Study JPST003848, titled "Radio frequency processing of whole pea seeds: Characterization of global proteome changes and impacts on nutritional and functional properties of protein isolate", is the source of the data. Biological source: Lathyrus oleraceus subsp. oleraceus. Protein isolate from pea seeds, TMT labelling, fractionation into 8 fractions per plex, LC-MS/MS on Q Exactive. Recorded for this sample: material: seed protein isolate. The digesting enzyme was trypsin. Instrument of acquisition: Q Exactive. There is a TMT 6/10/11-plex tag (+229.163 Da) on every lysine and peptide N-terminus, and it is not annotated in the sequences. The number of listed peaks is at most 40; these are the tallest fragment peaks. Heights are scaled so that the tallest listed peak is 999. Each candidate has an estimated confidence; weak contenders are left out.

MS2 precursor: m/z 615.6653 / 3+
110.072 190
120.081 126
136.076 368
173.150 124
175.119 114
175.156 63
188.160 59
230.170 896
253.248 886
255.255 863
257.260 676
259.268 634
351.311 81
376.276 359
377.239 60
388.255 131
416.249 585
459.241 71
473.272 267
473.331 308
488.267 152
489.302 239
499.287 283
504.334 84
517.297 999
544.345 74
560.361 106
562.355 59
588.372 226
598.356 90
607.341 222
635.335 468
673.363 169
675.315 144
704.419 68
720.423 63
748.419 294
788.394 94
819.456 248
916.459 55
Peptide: GGGSFLAYSSESPK, secure
Modifications: only the fixed ones; Formula: C77[13C]8H131N17[15N]2O26; Theoretical neutral mass: 1843.9722 Da; Precursor mass error: +1.0 ppm; Bond coverage: 7 of 13; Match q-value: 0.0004; Order taken from the database: G1-S4, Y8-E11
Assigned peaks: F immonium = 120.081; Y immonium = 136.076; cleaved tag = 230.170; y1 = 376.276; y2 = 473.331; b4 = 488.267; y3 = 560.361; a5 = 607.341; b5 = 635.335; a6 = 720.423; b6 = 748.419; b7 = 819.456